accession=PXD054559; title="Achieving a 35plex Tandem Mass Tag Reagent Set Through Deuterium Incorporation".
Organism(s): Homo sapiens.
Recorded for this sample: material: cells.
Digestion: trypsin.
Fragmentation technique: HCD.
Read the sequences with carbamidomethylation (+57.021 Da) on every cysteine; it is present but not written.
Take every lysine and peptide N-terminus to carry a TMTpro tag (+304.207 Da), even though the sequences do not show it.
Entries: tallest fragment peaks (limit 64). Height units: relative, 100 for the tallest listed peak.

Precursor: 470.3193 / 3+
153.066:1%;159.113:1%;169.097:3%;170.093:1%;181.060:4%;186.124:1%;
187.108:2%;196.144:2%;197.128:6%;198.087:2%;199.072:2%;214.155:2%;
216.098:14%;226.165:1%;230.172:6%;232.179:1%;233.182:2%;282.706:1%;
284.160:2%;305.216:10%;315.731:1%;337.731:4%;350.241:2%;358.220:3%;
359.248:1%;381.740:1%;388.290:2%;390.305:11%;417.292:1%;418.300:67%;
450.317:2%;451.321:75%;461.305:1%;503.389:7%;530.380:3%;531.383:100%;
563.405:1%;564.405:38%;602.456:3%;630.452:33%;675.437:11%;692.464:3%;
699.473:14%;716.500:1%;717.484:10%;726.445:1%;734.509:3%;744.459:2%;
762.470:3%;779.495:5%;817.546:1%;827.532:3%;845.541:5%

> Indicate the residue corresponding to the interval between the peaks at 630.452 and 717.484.
The gap comes to 87.032. The residue that fits is serine (S), residue mass 87.032.

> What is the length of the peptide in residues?
It has 7 residues.

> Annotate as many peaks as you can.
159.113 is VS-CO internal; 169.097 is VS-H2O internal; 187.108 is VS internal; 198.087 is SQ-H2O internal; 216.098 is SQ internal; 226.165 is y1++; 282.706 is y2++; 305.216 is tag ion; 381.740 is y4-NH3++; 390.305 is a1+; 418.300 is b1+; 451.321 is y1+; 503.389 is a2+; 531.383 is b2+; 564.405 is y2+; 602.456 is a3+; 630.452 is b3+; 675.437 is y3-NH3+; 692.464 is y3+; 699.473 is b4-H2O+; 717.484 is b4+; 762.470 is y4-NH3+; 779.495 is y4+; 817.546 is a5+; 827.532 is b5-H2O+; 845.541 is b5+

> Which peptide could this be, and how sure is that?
{"LIVSQLK": "99%"}

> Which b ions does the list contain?
b1, b2, b3, b4 and b5.